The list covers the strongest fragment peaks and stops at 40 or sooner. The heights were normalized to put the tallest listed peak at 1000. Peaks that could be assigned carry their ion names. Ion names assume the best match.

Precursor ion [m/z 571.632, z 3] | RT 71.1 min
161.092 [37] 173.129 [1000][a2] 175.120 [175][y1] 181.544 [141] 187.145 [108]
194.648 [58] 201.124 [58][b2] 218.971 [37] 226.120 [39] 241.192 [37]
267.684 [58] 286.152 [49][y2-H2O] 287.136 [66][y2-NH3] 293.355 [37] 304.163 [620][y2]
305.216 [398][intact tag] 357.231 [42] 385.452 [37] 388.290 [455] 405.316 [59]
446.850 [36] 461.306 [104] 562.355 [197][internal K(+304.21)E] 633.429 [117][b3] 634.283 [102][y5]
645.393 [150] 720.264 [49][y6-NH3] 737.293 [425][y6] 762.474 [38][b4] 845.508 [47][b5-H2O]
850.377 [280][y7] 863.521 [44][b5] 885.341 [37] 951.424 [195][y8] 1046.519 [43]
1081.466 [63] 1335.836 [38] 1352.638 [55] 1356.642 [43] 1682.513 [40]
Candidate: SIK(+304.21)ETICSQDER (prob. 0.99)
Elemental formula: C64[13C]7H122N18[15N]2O26S | Explained intensity: 69% | Source protein: Coronin-1C (Coro1c, Q9WUM4) | Residues: 450-461 | Species: Mus musculus | Residues whose order the peaks leave open: S1-I2, S8-D10

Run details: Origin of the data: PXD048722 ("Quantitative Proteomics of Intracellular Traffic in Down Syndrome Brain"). Source species: Mus musculus. Recorded for this sample: strain: Ts65Dn x B6C3F1 offspring; material: cerebral cortex synaptic fraction; extract: Triton-insoluble synaptic fraction. The protease here was trypsin. These spectra were measured on Orbitrap Fusion.